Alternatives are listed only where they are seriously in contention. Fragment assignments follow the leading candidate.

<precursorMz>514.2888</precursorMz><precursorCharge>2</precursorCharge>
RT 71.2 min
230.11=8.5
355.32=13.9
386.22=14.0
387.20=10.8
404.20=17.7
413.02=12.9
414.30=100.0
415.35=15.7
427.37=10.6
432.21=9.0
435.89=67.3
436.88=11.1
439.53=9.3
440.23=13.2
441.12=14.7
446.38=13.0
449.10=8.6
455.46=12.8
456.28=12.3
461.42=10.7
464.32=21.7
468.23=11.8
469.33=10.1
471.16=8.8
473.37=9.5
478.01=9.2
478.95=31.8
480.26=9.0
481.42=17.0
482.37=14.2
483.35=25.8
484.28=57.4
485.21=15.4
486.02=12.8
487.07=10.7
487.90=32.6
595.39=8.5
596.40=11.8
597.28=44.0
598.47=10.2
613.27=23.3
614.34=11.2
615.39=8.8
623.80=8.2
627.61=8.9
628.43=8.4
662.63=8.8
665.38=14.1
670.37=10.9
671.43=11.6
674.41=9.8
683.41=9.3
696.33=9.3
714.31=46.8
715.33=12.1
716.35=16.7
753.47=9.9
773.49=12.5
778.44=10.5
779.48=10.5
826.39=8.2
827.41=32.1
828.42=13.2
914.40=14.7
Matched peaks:
  414.30 y7²⁺
  484.28 y4
  485.21 y4 M+1
  613.27 y5
  614.34 y5 M+1
  696.33 b7-H2O or y6-H2O
  714.31 y6
  715.33 y6 M+1
  827.41 y7
  828.42 y7 M+1
  914.40 y8
Likeliest peptide: ISITEGIER[Label:13C(6)15N(4)] (99%)
PTMs: a heavy SILAC label on R9; Mass error: +4.4 ppm; Share of listed intensity explained: 31%; Protein match: Desmoplakin (DSP, P15924); Location: 2631-2639; Observed mass: 1026.563 Da; Stretches of unproven order: G6-R9

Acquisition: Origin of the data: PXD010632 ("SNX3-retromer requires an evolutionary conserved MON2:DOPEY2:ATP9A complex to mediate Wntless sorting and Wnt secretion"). The biological source of the sample is Homo sapiens. Experimental condition: strain: RPE-1; material: cell lysate; extract: GFP nanotrap immunoprecipitation; silac channels: GFP (light), GFP-SNX3 (medium), GFP-SNX12 (heavy). Protease used: trypsin. These are CID spectra acquired on LTQ Orbitrap Velos. MS2 resolution: low (0.5 m/z tolerance).